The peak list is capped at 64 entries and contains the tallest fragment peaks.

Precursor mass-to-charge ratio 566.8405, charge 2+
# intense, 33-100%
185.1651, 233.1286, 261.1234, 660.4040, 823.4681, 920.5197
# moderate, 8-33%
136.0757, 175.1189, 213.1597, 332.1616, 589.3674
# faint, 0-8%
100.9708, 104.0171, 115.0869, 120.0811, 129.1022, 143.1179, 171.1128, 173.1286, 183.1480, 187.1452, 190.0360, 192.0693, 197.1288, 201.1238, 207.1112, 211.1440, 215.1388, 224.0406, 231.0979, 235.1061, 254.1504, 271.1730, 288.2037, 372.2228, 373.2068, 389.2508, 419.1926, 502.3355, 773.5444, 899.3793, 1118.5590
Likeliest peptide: VLPYASITIR
Estimated confidence: confident
Modified residues: none
Molecular formula: C53H89N13O14
Calculated mass: 1131.6652 Da
Precursor mass error: +1.1 ppm
Matched intensity: 93%
Bond coverage: 8 of 9
Protein match: Dihydroorotase (pyrC, P25995)
Species: Bacillus subtilis
Precursor neutral mass: 1131.666 Da
Residues the ladder does not order: V1-L2
Identified fragments: 175.1189: y1 +R | 288.2037: y2 +I | 389.2508: y3 +T | 502.3355: y4 +I | 589.3674: y5 +S | 660.4040: y6 +A | 823.4681: y7 +Y | 920.5197: y8 +P | 213.1597: b2 +VL | 271.1730: y2-NH3 | 372.2228: y3-NH3 | 185.1651: a2 | 173.1286: internal-SI-CO | 183.1480: internal-LP-CO | 187.1452: internal-IT-CO | 197.1288: internal-IT-H2O | 201.1238: internal-SI | 207.1112: internal-YA-CO | 211.1440: internal-LP | 215.1388: internal-IT | 233.1286: internal-PY-CO | 235.1061: internal-YA | 261.1234: internal-PY | 332.1616: internal-PYA | 373.2068: internal-ASIT | 419.1926: internal-PYAS | 136.0757: Y immonium

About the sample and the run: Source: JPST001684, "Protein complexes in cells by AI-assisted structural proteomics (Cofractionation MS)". Sample species: Bacillus subtilis subsp. subtilis str. 168. Sample details: strain: 168. enzyme=trypsin. These spectra were measured on Q Exactive.